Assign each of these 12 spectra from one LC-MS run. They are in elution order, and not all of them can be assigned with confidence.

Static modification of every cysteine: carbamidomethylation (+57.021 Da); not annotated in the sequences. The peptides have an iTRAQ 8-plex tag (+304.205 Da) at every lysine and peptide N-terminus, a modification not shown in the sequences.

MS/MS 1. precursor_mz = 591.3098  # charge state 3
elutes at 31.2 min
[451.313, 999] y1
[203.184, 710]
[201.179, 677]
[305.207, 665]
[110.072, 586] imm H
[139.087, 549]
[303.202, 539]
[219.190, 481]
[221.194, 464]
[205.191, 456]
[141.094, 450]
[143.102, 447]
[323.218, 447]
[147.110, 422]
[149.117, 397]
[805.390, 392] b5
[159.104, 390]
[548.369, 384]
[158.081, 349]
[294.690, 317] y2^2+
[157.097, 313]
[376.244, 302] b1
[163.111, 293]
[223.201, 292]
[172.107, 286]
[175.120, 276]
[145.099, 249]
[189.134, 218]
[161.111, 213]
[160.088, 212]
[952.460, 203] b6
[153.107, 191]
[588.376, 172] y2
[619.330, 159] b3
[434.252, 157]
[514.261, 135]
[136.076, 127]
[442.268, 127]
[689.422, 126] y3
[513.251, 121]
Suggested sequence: AQN(+0.98)GEFMTHK
Confidence: 98%
Competing matches: n/a

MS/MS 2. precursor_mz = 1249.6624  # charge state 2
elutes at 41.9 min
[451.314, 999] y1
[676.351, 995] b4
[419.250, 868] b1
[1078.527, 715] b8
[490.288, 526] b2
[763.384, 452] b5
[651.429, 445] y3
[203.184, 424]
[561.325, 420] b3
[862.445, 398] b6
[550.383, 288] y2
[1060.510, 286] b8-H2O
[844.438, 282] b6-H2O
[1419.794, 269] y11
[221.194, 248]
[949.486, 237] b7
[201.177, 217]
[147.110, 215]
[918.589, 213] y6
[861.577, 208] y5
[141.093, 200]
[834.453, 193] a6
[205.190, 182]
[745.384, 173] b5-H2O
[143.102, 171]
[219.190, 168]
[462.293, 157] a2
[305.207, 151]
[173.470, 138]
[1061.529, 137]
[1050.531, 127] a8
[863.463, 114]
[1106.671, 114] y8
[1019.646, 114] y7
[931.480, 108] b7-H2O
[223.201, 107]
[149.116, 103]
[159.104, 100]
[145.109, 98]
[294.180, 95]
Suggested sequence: NAADSVSEPSESTGPITVK selected as M+1
Confidence: 99%
Competing matches: n/a

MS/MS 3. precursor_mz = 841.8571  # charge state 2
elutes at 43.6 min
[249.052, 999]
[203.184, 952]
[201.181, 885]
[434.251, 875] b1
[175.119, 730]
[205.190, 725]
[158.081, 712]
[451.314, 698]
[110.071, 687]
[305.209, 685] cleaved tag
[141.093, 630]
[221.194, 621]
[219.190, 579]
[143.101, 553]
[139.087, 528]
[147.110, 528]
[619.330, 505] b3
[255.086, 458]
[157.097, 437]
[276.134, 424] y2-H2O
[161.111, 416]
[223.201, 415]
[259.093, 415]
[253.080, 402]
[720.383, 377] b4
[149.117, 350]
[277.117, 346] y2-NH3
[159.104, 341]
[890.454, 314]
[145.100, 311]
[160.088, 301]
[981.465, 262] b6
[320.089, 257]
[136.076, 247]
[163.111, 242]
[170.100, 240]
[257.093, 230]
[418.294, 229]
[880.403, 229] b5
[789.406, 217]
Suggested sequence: EGQTCTM(+15.99)TCQF
Confidence: 75%
Competing matches: n/a

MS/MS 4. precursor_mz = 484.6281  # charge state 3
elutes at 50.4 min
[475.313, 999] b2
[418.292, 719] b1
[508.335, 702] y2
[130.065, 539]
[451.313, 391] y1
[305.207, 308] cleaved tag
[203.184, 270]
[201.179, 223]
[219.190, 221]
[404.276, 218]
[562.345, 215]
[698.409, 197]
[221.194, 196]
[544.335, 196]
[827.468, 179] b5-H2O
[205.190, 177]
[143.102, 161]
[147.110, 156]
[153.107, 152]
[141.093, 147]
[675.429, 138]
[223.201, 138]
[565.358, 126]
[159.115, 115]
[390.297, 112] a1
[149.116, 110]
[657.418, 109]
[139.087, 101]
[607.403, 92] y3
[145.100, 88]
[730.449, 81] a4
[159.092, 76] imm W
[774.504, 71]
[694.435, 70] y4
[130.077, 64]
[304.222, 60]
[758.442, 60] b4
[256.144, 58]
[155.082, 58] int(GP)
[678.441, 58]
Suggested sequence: LGPWSVGK
Confidence: 99%
Competing matches: n/a

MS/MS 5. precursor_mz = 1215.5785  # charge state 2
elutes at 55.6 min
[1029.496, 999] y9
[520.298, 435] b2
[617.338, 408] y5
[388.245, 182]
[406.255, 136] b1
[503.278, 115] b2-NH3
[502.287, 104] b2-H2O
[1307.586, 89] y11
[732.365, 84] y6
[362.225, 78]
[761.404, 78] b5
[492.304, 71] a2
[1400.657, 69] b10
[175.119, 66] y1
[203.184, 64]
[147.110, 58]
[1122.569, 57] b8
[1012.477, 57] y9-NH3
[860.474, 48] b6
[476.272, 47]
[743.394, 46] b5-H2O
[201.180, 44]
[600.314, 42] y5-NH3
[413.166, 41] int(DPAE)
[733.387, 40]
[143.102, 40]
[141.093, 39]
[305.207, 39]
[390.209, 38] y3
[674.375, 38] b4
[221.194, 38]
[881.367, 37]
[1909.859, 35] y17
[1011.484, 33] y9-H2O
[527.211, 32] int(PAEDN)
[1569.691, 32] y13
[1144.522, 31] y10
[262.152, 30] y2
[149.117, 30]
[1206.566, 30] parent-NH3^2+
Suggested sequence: TNPGSVFDYDPAEDNIQSR selected as M+1
Confidence: 99%
Competing matches: n/a

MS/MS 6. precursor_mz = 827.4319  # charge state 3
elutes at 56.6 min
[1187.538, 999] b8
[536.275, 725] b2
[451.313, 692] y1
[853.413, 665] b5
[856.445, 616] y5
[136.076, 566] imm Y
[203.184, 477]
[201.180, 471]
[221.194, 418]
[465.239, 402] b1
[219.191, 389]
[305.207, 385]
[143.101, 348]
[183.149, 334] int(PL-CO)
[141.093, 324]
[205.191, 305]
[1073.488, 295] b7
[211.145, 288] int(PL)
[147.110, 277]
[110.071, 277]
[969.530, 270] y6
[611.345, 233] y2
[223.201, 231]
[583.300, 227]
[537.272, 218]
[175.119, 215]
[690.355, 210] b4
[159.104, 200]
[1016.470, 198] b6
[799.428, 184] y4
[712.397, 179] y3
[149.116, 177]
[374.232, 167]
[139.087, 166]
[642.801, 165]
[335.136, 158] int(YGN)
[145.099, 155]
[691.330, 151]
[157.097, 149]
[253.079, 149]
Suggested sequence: CAPGYYGNPLLIGSTCK selected as M+1
Confidence: 99%
Competing matches: n/a

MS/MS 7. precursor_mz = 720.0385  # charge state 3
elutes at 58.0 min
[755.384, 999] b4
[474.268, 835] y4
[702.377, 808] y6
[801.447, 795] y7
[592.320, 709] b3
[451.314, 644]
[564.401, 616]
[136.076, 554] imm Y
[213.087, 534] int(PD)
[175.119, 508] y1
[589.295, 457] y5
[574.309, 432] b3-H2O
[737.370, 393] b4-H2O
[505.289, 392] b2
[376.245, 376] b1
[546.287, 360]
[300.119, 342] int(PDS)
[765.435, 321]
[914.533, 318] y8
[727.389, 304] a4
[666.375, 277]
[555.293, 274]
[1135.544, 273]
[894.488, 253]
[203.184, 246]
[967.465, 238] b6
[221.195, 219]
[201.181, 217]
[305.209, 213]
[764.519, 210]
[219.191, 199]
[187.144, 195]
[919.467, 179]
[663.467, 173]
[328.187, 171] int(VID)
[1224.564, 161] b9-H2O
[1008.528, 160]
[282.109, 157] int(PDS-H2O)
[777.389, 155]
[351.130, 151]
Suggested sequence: AESYPDSSTLVIDVAER selected as M+2
Confidence: 99%
Competing matches: n/a

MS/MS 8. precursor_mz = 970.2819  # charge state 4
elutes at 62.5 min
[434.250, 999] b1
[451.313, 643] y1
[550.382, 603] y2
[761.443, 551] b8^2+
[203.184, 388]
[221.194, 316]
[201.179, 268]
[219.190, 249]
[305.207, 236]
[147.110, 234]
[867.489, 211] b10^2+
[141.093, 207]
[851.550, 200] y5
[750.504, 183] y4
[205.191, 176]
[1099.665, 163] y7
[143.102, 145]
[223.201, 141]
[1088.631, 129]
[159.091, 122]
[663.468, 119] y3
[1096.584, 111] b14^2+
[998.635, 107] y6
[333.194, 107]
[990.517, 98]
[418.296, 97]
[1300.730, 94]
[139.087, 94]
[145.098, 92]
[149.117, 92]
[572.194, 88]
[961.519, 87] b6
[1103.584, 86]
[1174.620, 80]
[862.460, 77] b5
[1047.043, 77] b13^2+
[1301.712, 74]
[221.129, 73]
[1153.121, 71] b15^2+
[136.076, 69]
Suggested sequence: EPPSFVQKPDPM(+15.99)DVLTGTNVTFTSIVK selected as M+2
Confidence: 55%
Competing matches: EPPSFVQKPDP(+15.99)MDVLTGTNVTFTSIVK selected as M+2 30%; EPPSFVQKPDPM(+15.99)DVLTGTN(+0.98)VTFTSIVK selected as M+1 10%

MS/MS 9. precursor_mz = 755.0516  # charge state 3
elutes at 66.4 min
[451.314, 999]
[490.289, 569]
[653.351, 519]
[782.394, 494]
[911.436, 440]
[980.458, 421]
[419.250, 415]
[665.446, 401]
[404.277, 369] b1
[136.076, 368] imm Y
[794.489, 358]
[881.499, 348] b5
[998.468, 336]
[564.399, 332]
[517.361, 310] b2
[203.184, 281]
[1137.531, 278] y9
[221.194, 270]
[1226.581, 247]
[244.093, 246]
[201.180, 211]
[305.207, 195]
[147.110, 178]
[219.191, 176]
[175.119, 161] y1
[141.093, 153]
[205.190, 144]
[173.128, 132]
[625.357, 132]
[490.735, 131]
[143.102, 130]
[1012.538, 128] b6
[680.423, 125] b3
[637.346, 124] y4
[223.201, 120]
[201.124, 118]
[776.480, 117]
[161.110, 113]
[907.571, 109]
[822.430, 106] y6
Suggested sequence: VLYSNMLGEENAYLWR selected as M+1
Confidence: 99%
Competing matches: n/a

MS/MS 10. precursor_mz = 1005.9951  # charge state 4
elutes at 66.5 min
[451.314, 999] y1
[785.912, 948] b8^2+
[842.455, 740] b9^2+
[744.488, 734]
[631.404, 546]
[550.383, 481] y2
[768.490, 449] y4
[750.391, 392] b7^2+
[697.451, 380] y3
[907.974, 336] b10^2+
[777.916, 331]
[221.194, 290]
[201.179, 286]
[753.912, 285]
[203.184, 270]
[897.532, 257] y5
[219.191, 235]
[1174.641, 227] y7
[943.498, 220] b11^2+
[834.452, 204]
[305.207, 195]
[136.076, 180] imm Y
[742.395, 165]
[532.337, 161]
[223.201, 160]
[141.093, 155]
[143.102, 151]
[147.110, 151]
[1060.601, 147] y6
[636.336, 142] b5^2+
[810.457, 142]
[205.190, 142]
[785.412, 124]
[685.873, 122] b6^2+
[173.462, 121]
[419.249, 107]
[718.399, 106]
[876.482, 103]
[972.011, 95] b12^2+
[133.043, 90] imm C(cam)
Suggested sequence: M(+15.99)KEEEVEALMAGQEDSN(+0.98)GCINYEAFVK
Confidence: 50%
Competing matches: M(+15.99)KEEEVEALMAGQEDSNGCINYEAFVK selected as M+1 35%
The extra dalton could be deamidation or an isotope peak.

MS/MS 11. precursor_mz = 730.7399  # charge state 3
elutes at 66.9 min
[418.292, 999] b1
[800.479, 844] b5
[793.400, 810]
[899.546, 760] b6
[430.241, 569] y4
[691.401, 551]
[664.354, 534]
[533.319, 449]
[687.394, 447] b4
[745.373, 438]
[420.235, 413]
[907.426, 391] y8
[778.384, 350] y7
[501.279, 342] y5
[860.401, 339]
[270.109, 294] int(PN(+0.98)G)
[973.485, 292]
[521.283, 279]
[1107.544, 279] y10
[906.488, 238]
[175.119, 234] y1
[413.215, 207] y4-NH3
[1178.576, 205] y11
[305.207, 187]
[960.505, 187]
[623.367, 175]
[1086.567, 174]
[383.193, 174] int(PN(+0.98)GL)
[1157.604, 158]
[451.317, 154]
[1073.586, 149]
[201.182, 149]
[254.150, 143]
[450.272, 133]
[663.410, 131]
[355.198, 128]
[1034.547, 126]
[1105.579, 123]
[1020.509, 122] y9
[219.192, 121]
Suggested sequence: LPN(+0.98)GLVIASLENYAPASR
Confidence: 95%
Competing matches: n/a

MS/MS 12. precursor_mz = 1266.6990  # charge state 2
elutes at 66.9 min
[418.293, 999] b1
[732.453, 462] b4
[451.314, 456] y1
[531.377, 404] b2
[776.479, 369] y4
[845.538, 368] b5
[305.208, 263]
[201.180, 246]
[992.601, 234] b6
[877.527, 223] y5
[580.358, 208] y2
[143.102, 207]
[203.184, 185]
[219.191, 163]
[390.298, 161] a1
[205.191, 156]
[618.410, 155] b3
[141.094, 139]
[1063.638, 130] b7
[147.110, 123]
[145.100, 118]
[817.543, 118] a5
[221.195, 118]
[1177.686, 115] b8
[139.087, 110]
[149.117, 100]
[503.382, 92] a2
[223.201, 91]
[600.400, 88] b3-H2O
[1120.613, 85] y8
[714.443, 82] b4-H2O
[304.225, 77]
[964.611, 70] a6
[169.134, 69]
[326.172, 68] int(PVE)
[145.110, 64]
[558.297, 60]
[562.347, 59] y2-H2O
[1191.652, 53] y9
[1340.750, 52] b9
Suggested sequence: LLSNLFANYAGADTPVEK selected as M+1
Confidence: 99%
Competing matches: n/a

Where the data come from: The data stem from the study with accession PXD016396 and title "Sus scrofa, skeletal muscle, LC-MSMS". Sample origin: Sus scrofa domesticus. Experimental condition: run type: fraction series; strain: Duroc x Landrace x Large White crossbred; material: longissimus dorsi skeletal muscle; multiplexed diets: control (1.31% lysine), lysine deficiency (0.83% lysine), lysine rescue, pooled reference; fraction: 8. The protein sample was treated with trypsin for digestion. Fragmentation by HCD; spectra measured on Orbitrap Fusion.